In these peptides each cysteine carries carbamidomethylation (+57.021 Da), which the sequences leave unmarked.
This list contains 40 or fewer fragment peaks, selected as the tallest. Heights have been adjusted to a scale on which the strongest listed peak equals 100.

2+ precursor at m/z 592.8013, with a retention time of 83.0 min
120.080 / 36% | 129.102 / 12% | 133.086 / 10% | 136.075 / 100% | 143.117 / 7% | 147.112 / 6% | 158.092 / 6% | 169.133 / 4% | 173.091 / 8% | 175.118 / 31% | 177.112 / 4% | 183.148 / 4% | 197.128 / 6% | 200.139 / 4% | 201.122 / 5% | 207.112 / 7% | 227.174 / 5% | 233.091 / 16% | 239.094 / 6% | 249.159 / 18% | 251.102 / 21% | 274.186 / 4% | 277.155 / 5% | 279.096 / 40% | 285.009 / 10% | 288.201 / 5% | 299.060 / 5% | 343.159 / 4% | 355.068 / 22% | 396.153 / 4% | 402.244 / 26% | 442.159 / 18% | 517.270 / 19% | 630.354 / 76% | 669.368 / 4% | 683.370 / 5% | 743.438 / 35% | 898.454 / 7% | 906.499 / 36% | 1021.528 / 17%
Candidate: YDYILDNLR 0.99
Matched intensity: 70% | Backbone bonds with an ion: 8 of 8 | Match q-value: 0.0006
Peak labels: 175.118 = y(1), 288.201 = y(2), 402.244 = y(3), 517.270 = y(4), 630.354 = y(5), 743.438 = y(6), 906.499 = y(7), 1021.528 = y(8), 279.096 = b(2), 442.159 = b(3), 158.092 = y(1)-NH3, 251.102 = a(2), 227.174 = int(IL), 249.159 = int(YI-CO), 277.155 = int(YI), 343.159 = int(LDN), 136.075 = imm Y

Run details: Digest: trypsin. The peptides were measured on Q Exactive HF.